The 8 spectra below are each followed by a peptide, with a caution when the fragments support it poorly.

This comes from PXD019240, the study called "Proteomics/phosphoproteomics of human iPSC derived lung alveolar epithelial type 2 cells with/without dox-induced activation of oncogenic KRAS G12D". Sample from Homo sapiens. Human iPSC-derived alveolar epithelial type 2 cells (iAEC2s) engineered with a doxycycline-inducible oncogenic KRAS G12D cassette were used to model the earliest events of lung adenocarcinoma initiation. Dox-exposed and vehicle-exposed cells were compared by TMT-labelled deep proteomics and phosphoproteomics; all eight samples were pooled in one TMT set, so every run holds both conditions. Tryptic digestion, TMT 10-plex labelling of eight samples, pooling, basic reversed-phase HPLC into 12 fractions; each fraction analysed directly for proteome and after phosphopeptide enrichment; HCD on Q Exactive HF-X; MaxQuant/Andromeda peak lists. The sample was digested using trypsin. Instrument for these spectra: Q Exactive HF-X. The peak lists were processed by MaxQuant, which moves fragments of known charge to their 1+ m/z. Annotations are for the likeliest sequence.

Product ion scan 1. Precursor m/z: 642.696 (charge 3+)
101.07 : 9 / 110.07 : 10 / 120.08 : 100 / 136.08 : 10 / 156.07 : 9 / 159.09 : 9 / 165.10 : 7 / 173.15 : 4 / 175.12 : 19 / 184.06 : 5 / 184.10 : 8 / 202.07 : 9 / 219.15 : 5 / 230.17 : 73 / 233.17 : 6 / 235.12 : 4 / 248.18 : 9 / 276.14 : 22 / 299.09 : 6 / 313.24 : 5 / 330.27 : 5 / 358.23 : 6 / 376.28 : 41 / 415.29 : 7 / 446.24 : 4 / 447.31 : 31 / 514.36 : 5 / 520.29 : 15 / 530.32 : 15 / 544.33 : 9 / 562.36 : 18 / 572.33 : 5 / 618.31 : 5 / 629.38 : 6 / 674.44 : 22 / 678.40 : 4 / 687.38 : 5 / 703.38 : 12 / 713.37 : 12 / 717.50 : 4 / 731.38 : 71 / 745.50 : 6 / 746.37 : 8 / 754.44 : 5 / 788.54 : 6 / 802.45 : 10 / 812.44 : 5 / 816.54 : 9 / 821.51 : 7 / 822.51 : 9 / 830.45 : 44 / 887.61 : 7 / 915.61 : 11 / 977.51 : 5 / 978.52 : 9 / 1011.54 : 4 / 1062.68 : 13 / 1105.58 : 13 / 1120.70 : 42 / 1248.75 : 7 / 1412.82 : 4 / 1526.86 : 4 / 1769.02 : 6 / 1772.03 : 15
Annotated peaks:
376.28 → y(1)
447.31 → y(2)
674.44 → y(4)
821.51 → y(5)
446.24 → b(2)
731.38 → b(4)
830.45 → b(5)
977.51 → b(6)
1105.58 → b(7)
544.33 → y(3)-NH3
713.37 → b(4)-H2O
812.44 → b(5)-H2O
618.31 → b(8)-NH3^2
703.38 → a(4)
802.45 → a(5)
276.14 → internal FQ
101.07 → Q immonium
120.08 → F immonium
230.17 → tag ion
Possible peptides:
1. [TMT6plex]-TDGK[Succinyl]VFQFLNAK[TMT6plex] (confidence 0.90)
Mods: a TMT 6/10/11-plex tag on the N-terminus, succinylation on K4 and a TMT 6/10/11-plex tag on K12
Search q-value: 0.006
Residues the ladder does not order: T1-D2, G3-K4, L9-N10

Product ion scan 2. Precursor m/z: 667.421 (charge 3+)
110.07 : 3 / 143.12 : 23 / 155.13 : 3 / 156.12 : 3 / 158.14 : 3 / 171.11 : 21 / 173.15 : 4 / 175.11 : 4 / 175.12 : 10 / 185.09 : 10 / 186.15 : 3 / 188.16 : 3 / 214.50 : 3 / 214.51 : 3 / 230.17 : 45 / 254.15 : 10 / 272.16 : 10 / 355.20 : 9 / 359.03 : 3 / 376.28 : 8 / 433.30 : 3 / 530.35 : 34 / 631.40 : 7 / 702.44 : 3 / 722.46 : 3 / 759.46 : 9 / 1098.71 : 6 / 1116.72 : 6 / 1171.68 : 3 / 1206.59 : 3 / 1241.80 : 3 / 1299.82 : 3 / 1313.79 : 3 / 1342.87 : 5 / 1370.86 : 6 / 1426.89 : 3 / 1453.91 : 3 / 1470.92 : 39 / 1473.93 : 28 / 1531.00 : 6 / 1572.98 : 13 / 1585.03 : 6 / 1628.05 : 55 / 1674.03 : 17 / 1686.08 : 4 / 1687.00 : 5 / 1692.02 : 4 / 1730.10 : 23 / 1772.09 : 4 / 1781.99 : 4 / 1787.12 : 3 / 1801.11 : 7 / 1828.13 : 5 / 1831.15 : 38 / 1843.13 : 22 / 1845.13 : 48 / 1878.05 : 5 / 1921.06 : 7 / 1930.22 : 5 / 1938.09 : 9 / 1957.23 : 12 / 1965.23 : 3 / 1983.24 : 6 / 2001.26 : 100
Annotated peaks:
376.28 → y(1)
433.30 → y(2)
530.35 → y(3)
631.40 → y(4)
702.44 → y(5)
759.46 → y(6)
1116.72 → y(7)
1531.00 → y(9)
1628.05 → y(10)
171.11 → b(2)
272.16 → b(3)
1241.80 → b(8)
1098.71 → y(7)-H2O
254.15 → b(3)-H2O
355.20 → b(4)-H2O
143.12 → a(2)
230.17 → tag ion
Possible peptides:
1. AVTTPGK[TMT6plex]K[TMT6plex]GATPGK[TMT6plex] (confidence 0.99)
Mods: a TMT 6/10/11-plex tag on K7, a TMT 6/10/11-plex tag on K8 and a TMT 6/10/11-plex tag on K14
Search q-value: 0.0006
Residues the ladder does not order: A1-V2, G6-K7

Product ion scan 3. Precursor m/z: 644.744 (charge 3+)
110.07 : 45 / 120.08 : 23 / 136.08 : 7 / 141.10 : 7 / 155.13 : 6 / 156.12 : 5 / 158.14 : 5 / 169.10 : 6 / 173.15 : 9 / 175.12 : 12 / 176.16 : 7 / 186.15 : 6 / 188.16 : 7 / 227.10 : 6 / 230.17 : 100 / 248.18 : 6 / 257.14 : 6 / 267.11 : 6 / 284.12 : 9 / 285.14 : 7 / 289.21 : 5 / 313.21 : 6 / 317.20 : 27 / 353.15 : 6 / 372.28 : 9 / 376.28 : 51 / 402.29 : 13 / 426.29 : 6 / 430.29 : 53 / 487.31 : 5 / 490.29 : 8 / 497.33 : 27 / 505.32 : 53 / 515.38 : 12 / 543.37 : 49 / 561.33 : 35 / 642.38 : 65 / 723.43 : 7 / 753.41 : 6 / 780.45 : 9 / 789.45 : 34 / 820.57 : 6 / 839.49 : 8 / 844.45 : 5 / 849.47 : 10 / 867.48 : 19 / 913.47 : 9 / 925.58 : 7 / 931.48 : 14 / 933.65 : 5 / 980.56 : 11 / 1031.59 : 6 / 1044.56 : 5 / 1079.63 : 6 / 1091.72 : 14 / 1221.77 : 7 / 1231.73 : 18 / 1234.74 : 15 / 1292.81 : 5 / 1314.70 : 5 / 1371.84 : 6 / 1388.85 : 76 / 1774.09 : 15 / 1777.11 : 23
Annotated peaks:
376.28 → y(1)
820.57 → y(3)
933.65 → y(4)
1091.72 → y(6)
1388.85 → y(9)
317.20 → b(1)
430.29 → b(2)
543.37 → b(3)
980.56 → b(8)-H2O
289.21 → a(1)
402.29 → a(2)
515.38 → a(3)
230.17 → tag ion
Possible peptides:
1. [TMT6plex]-SLIPAEGTLSK[TMT6plex]K[TMT6plex] selected as M+1 (confidence 0.99)
Mods: a TMT 6/10/11-plex tag on the N-terminus, a TMT 6/10/11-plex tag on K11 and a TMT 6/10/11-plex tag on K12
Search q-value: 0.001
Residues the ladder does not order: P4-E6, G7-T8, S10-K11

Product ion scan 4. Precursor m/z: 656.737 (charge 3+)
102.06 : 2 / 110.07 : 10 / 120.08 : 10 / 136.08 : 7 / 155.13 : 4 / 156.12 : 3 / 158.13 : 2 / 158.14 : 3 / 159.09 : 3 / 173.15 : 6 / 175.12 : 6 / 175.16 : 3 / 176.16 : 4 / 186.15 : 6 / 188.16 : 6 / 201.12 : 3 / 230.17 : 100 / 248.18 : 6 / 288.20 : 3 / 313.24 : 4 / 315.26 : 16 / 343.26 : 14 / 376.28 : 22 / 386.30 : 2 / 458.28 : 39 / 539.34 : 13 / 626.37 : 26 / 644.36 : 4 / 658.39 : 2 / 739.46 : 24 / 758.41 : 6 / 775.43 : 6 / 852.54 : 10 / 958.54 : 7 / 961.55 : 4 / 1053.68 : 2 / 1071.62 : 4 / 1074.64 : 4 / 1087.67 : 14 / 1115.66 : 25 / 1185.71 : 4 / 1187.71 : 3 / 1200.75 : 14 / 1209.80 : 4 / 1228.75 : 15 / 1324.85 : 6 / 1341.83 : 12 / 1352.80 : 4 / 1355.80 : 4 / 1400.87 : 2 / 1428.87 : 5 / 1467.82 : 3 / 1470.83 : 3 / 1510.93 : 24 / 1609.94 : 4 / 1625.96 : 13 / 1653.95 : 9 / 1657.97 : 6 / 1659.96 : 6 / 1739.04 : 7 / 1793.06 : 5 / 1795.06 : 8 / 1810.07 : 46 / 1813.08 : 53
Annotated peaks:
376.28 → y(1)
539.34 → y(2)
626.37 → y(3)
739.46 → y(4)
852.54 → y(5)
1209.80 → y(6)
343.26 → b(1)
458.28 → b(2)
644.36 → b(3)
758.41 → b(4)
1115.66 → b(5)
1228.75 → b(6)
1341.83 → b(7)
1428.87 → b(8)
315.26 → a(1)
1087.67 → a(5)
1200.75 → a(6)
1400.87 → a(8)
658.39 → internal WNK[TMT6plex]
136.08 → Y immonium
159.09 → W immonium
230.17 → tag ion
Possible peptides:
1. [TMT6plex]-IDWNK[TMT6plex]ILSYK[TMT6plex] selected as M+1 (confidence 0.99)
Mods: a TMT 6/10/11-plex tag on the N-terminus, a TMT 6/10/11-plex tag on K5 and a TMT 6/10/11-plex tag on K10
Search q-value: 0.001
Residues the ladder does not order: none

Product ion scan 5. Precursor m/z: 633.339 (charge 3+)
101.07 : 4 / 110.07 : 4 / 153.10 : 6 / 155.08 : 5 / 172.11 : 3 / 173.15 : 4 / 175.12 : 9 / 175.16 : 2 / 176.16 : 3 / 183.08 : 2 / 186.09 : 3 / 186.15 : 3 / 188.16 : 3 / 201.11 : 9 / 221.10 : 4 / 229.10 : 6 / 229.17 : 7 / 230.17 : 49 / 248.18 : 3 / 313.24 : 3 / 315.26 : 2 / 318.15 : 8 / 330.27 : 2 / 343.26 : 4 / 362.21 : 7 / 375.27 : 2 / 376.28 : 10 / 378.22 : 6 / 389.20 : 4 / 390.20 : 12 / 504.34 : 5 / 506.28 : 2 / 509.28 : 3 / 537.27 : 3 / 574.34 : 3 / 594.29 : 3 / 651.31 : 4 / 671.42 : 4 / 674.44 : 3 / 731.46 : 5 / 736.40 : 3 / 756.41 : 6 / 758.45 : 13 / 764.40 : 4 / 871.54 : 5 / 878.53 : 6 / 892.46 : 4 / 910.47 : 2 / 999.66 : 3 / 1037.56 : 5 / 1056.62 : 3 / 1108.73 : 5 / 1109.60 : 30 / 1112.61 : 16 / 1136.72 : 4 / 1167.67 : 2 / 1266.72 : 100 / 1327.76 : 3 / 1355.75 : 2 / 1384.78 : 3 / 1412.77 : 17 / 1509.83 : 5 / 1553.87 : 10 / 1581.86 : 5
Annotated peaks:
221.10 → y(2)
318.15 → y(3)
343.26 → b(1)
1167.67 → b(9)
1355.75 → b(11)
1412.77 → b(12)
1509.83 → b(13)
878.53 → b(6)-NH3
315.26 → a(1)
1327.76 → a(11)
1384.78 → a(12)
230.17 → tag ion
Possible peptides:
1. [TMT6plex]-IVAERPGTNSTGPAPMA (confidence 0.80)

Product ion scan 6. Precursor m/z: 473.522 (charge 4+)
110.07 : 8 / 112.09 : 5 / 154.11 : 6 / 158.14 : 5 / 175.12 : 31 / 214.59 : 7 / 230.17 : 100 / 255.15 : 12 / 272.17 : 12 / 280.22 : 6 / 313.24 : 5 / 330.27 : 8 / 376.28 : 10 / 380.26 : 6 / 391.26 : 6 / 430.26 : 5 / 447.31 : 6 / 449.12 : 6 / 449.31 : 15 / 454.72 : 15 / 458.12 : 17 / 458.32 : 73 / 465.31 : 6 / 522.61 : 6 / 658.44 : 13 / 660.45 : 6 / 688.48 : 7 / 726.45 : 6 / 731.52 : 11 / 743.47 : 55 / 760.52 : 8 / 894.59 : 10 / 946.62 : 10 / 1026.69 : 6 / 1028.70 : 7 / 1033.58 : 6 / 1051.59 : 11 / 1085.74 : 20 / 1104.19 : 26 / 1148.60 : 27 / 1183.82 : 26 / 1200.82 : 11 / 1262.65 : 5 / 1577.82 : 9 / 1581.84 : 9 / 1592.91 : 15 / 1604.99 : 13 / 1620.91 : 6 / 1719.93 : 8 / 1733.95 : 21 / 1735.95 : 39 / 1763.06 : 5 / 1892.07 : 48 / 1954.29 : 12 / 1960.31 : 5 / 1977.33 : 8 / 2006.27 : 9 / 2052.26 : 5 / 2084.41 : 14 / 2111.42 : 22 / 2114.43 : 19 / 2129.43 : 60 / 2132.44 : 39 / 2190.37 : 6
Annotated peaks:
175.12 → y(1)
272.17 → y(2)
743.47 → y(4)
1033.58 → b(5)
1148.60 → b(6)
1262.65 → b(7)
255.15 → y(2)-NH3
726.45 → y(4)-NH3
112.09 → R-NH3 immonium
230.17 → tag ion
Possible peptides:
1. [TMT6plex]-MK[TMT6plex]EGEN[Deamidated]NK[TMT6plex]PR (confidence 0.99)
Mods: a TMT 6/10/11-plex tag on the N-terminus, a TMT 6/10/11-plex tag on K2, deamidation on N6 and a TMT 6/10/11-plex tag on K8
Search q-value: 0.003
Residues the ladder does not order: M1-E5

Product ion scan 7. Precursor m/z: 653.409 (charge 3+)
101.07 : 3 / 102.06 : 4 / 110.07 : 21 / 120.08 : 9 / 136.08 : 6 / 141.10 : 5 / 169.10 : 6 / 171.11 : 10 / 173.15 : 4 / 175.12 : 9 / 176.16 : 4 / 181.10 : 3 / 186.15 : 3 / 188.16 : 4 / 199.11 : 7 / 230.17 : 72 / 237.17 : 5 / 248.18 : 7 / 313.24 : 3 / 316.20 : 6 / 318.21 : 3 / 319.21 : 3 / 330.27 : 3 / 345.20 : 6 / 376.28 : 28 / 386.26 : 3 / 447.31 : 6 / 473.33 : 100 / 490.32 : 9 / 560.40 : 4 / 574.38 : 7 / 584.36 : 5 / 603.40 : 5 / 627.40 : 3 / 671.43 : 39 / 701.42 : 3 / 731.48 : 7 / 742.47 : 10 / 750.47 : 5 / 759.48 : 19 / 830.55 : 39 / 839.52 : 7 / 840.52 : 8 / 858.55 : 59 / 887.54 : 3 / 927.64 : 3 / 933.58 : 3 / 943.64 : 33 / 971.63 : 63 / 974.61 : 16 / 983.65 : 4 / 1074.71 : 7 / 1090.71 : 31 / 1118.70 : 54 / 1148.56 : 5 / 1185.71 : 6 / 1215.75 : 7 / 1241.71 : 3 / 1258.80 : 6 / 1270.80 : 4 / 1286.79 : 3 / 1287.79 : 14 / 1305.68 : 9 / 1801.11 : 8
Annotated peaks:
376.28 → y(1)
473.33 → y(2)
237.17 → y(2)^2
574.38 → y(3)
671.43 → y(4)
742.47 → y(5)
839.52 → y(6)
345.20 → b(1)
759.48 → b(3)
858.55 → b(4)
971.63 → b(5)
1118.70 → b(6)
1215.75 → b(7)
1286.79 → b(8)
731.48 → a(3)
830.55 → a(4)
943.64 → a(5)
1090.71 → a(6)
1258.80 → a(8)
141.10 → internal PA-CO
169.10 → internal PA
171.11 → internal PT-CO
181.10 → internal PT-H2O
199.11 → internal PT
120.08 → F immonium
230.17 → tag ion
840.52 → y(6) M+1
1287.79 → b(8) M+1
Possible peptides:
1. [TMT6plex]-DGK[TMT6plex]VIFPAPTPK[TMT6plex] selected as M+1 (confidence 0.99)
Mods: a TMT 6/10/11-plex tag on the N-terminus, a TMT 6/10/11-plex tag on K3 and a TMT 6/10/11-plex tag on K12
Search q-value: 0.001
Residues the ladder does not order: G2-K3

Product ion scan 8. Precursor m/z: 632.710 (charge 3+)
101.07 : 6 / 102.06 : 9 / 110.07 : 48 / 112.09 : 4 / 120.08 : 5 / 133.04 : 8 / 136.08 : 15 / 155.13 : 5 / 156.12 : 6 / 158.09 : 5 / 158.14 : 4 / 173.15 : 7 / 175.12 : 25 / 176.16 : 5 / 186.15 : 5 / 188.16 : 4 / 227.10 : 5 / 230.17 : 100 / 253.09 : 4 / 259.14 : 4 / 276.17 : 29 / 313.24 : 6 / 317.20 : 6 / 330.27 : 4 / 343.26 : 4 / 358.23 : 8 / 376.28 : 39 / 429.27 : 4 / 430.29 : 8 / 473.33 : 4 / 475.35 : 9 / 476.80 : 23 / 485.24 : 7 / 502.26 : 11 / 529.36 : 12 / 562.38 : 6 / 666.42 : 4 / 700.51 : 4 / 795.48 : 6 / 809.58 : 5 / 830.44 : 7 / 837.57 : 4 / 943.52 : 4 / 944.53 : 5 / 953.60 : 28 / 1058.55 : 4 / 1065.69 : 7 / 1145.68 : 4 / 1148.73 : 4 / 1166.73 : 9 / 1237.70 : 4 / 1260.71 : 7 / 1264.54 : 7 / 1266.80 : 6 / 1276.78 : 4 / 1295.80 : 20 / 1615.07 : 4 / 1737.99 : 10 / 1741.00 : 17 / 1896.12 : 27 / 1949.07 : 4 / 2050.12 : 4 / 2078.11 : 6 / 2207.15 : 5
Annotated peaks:
175.12 → y(1)
276.17 → y(2)
502.26 → y(4)
830.44 → y(7)
943.52 → y(8)
1058.55 → y(9)
343.26 → b(1)
700.51 → b(2)
837.57 → b(3)
476.80 → b(4)^2
1065.69 → b(5)
1166.73 → b(6)
158.09 → y(1)-NH3
259.14 → y(2)-NH3
485.24 → y(4)-NH3
1148.73 → b(6)-H2O
1276.78 → b(7)-H2O
809.58 → a(3)
101.07 → Q immonium
102.06 → E immonium
110.07 → H immonium
112.09 → R-NH3 immonium
230.17 → tag ion
944.53 → y(8) M+1
Possible peptides:
1. [TMT6plex]-LK[TMT6plex]HDITQVPETR selected as M+1 (confidence 0.99)
Mods: a TMT 6/10/11-plex tag on the N-terminus and a TMT 6/10/11-plex tag on K2
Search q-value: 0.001
Residues the ladder does not order: Q7-V8, P9-E10